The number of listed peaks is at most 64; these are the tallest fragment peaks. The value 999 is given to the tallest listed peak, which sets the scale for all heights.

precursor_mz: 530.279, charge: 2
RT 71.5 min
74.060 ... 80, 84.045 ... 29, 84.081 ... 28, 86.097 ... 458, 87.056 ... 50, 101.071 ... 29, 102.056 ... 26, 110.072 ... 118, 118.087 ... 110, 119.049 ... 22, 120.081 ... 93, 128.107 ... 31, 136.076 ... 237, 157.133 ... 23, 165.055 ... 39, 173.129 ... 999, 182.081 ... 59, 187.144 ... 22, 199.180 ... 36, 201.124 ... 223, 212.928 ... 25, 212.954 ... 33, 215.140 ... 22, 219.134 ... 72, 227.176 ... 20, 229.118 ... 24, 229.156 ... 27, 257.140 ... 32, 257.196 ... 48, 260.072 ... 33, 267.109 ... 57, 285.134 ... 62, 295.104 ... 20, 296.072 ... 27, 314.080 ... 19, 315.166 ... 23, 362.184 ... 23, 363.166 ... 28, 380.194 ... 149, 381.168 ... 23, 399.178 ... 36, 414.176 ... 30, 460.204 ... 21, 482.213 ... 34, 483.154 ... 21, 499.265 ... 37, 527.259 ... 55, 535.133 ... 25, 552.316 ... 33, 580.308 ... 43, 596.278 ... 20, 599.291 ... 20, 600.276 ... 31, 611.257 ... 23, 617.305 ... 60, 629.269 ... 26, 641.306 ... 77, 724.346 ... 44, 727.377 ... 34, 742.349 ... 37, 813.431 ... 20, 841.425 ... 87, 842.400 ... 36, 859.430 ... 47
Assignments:
* 118.087 = y1
* 219.134 = y2
* 617.305 = y5
* 859.430 = y7
* 201.124 = b2
* 580.308 = b5
* 727.377 = b6
* 841.425 = b7
* 315.166 = y3-H2O
* 599.291 = y5-H2O
* 600.276 = y5-NH3
* 842.400 = y7-NH3
* 173.129 = a2
* 552.316 = a5
* 813.431 = a7
* 199.180 = internal LL-CO
* 227.176 = internal LL
* 257.140 = internal HF-CO
* 267.109 = internal EH
* 285.134 = internal HF
* 362.184 = internal LEH-H2O
* 363.166 = internal FNT
* 380.194 = internal LEH
* 399.178 = internal HFN
* 414.176 = internal EHF
* 527.259 = internal LEHF
* 74.060 = Imm-T
* 84.045 = Imm-E-H2O
* 86.097 = Imm-L/I
* 87.056 = Imm-N
* 102.056 = Imm-E
* 110.072 = Imm-H
* 120.081 = Imm-F
Shortlist:
- SLLEHFNTV (99%)
Elemental formula: C48H74N12O15 | Bond coverage: 6 of 8 | Observed mass: 1058.543 Da

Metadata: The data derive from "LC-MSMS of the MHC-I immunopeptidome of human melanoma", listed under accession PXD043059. This sample is of Homo sapiens origin. The sample: extract: MHC class I immunoprecipitated peptides. Enzyme: none (no digestion step). Measured on orbitrap.